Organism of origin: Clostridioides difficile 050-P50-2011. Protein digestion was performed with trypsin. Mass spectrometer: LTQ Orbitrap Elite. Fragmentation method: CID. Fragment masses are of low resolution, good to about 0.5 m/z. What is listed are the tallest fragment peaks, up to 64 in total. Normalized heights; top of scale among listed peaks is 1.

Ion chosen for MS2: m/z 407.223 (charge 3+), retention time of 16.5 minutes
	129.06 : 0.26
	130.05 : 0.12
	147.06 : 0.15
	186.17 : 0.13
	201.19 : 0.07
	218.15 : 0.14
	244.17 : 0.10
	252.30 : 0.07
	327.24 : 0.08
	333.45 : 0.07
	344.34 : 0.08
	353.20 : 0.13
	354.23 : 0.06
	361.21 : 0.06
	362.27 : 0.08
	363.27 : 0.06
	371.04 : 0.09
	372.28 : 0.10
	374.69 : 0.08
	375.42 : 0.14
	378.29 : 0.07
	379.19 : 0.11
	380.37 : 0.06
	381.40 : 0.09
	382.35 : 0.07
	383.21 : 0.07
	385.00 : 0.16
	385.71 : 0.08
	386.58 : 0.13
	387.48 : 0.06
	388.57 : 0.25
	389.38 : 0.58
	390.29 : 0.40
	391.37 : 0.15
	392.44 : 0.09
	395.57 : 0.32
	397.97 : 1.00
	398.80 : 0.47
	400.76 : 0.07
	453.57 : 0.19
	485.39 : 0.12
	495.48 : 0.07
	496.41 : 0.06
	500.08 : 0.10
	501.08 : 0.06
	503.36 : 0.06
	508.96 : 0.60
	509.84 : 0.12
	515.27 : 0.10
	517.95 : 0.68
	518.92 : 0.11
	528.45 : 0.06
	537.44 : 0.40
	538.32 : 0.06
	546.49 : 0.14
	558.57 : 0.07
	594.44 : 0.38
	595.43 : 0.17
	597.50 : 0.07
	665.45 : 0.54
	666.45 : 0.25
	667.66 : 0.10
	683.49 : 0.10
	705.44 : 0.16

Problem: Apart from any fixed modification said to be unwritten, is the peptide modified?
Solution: No.

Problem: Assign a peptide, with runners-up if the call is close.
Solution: GKETVSDKIDK
Certainty: confident

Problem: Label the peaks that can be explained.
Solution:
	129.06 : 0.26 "y1-H2O"
	130.05 : 0.12 "unassigned"
	147.06 : 0.15 "y1"
	186.17 : 0.13 "b2"
	201.19 : 0.07 "unassigned"
	218.15 : 0.14 "unassigned"
	244.17 : 0.10 "y2-H2O"
	252.30 : 0.07 "y4^2"
	327.24 : 0.08 "unassigned"
	333.45 : 0.07 "unassigned"
	344.34 : 0.08 "unassigned"
	353.20 : 0.13 "y6^2"
	354.23 : 0.06 "unassigned"
	361.21 : 0.06 "unassigned"
	362.27 : 0.08 "unassigned"
	363.27 : 0.06 "unassigned"
	371.04 : 0.09 "unassigned"
	372.28 : 0.10 "unassigned"
	374.69 : 0.08 "unassigned"
	375.42 : 0.14 "y3"
	378.29 : 0.07 "unassigned"
	379.19 : 0.11 "unassigned"
	380.37 : 0.06 "unassigned"
	381.40 : 0.09 "unassigned"
	382.35 : 0.07 "unassigned"
	383.21 : 0.07 "unassigned"
	385.00 : 0.16 "unassigned"
	385.71 : 0.08 "unassigned"
	386.58 : 0.13 "unassigned"
	387.48 : 0.06 "unassigned"
	388.57 : 0.25 "y10^3"
	389.38 : 0.58 "unassigned"
	390.29 : 0.40 "unassigned"
	391.37 : 0.15 "unassigned"
	392.44 : 0.09 "unassigned"
	395.57 : 0.32 "unassigned"
	397.97 : 1.00 "unassigned"
	398.80 : 0.47 "unassigned"
	400.76 : 0.07 "unassigned"
	453.57 : 0.19 "y8^2"
	485.39 : 0.12 "y4-H2O"
	495.48 : 0.07 "unassigned"
	496.41 : 0.06 "unassigned"
	500.08 : 0.10 "unassigned"
	501.08 : 0.06 "unassigned"
	503.36 : 0.06 "y4"
	508.96 : 0.60 "unassigned"
	509.84 : 0.12 "unassigned"
	515.27 : 0.10 "b5"
	517.95 : 0.68 "y9^2"
	518.92 : 0.11 "unassigned"
	528.45 : 0.06 "unassigned"
	537.44 : 0.40 "b10^2"
	538.32 : 0.06 "unassigned"
	546.49 : 0.14 "unassigned"
	558.57 : 0.07 "unassigned"
	594.44 : 0.38 "unassigned"
	595.43 : 0.17 "unassigned"
	597.50 : 0.07 "unassigned"
	665.45 : 0.54 "unassigned"
	666.45 : 0.25 "unassigned"
	667.66 : 0.10 "unassigned"
	683.49 : 0.10 "unassigned"
	705.44 : 0.16 "y6"

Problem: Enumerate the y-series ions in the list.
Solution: y1, y3, y4, y6, y8, y9 and y10.

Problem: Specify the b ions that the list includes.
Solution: b2, b5 and b10.

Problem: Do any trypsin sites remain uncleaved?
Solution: 2 found, after K2 and K8.

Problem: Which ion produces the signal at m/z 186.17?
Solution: That peak, m/z 186.17, is b2: the first 2 residues (GK), charge 1+.